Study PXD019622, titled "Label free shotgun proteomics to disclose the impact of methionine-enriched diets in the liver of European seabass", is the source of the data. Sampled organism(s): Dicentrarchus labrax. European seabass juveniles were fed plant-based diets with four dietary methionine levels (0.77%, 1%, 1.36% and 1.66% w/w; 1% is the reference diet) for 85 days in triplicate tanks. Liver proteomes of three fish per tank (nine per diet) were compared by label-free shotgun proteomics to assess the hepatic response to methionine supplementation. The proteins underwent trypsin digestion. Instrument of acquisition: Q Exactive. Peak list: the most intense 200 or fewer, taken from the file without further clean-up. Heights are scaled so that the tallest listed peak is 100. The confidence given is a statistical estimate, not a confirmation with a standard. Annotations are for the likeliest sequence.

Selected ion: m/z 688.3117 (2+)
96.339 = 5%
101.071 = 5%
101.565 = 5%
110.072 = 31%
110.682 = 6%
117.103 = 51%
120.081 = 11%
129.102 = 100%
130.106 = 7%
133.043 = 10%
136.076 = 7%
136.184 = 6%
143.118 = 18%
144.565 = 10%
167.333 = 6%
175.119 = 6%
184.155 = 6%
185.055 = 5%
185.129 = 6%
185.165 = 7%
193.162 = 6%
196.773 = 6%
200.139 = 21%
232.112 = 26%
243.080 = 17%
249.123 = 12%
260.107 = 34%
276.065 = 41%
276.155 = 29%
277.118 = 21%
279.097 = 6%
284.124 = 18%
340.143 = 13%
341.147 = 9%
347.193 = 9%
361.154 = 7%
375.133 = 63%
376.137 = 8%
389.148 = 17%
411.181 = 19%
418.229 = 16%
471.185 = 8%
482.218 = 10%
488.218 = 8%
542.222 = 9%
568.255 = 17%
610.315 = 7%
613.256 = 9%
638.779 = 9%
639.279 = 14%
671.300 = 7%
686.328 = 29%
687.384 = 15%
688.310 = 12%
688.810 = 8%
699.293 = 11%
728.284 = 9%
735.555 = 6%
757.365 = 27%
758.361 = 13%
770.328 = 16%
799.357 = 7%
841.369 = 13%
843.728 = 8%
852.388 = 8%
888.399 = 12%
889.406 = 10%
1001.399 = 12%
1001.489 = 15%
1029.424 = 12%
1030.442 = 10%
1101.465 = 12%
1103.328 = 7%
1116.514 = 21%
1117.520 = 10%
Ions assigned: y2 = 276.16, y3 = 347.19, y4 = 418.23, y6 = 686.33, y7 = 757.37, y8 = 888.40, y9 = 1001.49, y10 = 1116.51, y11++ = 638.78, b2 = 260.11, b3 = 375.13, b4 = 488.22, b9 = 1029.42, a2 = 232.11, p++ = 688.31, internal-MAH = 340.14, internal-C[+57.0215]DL = 389.15, internal-AHMA = 411.18, internal-MAHM = 471.19, imm H = 110.07, imm C(cam) = 133.04, b3 iso1 = 376.14, y11++ iso1 = 639.28, p++ iso1 = 688.81, y8 iso1 = 889.41, y10 iso1 = 1117.52
Best hit: VC[+57.0215]DLMAHMAAKE [confident]
Mods: carbamidomethylation on C2; Calculated monoisotopic mass: 1374.6094 Da; Intensity explained: 43%; Bonds covered: 9 of 11; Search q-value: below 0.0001; Measured neutral mass: 1374.609 Da